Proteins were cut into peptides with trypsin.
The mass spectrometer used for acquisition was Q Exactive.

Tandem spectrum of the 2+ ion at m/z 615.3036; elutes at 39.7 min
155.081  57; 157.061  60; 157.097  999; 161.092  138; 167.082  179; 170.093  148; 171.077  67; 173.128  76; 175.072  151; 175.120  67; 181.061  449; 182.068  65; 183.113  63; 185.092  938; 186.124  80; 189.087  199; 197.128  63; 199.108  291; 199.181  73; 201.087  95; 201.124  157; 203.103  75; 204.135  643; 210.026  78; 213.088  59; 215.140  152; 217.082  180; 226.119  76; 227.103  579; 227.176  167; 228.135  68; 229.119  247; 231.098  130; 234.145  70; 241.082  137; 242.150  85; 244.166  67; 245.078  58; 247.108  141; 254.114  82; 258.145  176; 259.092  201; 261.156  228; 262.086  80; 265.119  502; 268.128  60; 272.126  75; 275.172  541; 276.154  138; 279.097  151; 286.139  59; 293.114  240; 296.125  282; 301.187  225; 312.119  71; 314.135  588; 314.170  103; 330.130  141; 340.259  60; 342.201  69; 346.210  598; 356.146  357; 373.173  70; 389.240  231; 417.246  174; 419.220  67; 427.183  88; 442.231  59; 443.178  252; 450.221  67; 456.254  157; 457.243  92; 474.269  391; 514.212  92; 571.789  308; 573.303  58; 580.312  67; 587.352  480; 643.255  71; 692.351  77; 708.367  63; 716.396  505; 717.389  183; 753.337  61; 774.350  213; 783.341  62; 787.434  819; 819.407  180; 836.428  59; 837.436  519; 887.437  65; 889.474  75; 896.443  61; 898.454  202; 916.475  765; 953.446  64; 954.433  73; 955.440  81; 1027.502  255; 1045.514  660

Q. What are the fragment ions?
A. 204.135: y2, 275.172: y3, 346.210: y4, 474.269: y5, 587.352: y6, 716.396: y7, 787.434: y8, 916.475: y9, 1045.514: y10, 571.789: y11²⁺, 185.092: b2, 314.135: b3, 443.178: b4, 514.212: b5, 643.255: b6, 955.440: b9, 186.124: y2-H2O, 258.145: y3-NH3, 457.243: y5-NH3, 1027.502: y10-H2O, 167.082: b2-H2O, 296.125: b3-H2O, 157.097: a2, 286.139: a3, 199.108: internal-PE-CO, 201.087: internal-EA, 227.103: internal-PE, 231.098: internal-EE-CO, 241.082: internal-EE-H2O, 242.150: internal-LQ, 259.092: internal-EE, 312.119: internal-EEA-H2O, 314.170: internal-AEL, 330.130: internal-EEA, 356.146: internal-PEE, 427.183: internal-PEEA, 442.231: internal-AELQ

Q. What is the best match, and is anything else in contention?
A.
- SPEEAELQAAGK [secure, 99%]

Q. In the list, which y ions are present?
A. y2, y3, y4, y5, y6, y7, y8, y9, y10 and y11.